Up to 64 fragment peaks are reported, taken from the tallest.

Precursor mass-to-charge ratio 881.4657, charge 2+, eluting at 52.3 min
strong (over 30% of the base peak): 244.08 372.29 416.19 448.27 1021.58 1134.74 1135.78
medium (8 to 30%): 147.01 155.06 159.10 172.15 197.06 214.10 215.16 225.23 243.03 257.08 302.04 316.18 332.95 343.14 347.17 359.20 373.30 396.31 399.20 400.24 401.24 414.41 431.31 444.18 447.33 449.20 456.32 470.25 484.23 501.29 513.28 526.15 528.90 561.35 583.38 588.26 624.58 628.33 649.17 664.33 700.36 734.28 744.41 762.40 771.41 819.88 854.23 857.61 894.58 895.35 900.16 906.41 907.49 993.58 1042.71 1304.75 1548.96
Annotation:
- 147.01: y1
- 444.18: y4
- 906.41: y8
- 1021.58: y9
- 1134.74: y10
- 624.58: y11++
- 1304.75: y12
- 1548.96: y14
- 214.10: b2
- 343.14: b3
- 628.33: b6
- 197.06: b2-NH3
- 907.49: y8 isotope
- 1135.78: y10 isotope
Peptide call: VNEDGIIDSIDFALLK (99%)
Calculated monoisotopic mass: 1760.9196 Da
Precursor mass error: -1.6 ppm
Matched intensity: 29%
From protein: Glycoside hydrolase family 18 (Ccel_1550, B8I276)
Protein positions: 420-435
Organism: Ruminiclostridium cellulolyticum
Measured neutral mass: 1760.917 Da
Specificity: one end was not made by the enzyme
Residues whose order the peaks leave open: V1-N2, S9-F12, A13-L15

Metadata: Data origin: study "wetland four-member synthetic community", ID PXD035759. Sample conditions: organism: Ruminiclostridium cellulolyticum + Desulfovibrio vulgaris + Methanospirillum hungatei + Methanosaeta concilii; strain: H10 + Hildenborough + JF-1 + GP6; material: cells (quad-culture cell pellet); medium: modified VM medium with 10 g/L cellulose. The enzyme used for digestion was trypsin. These are HCD spectra acquired on LTQ Orbitrap Elite. Fragment masses are of low resolution, good to about 0.5 m/z.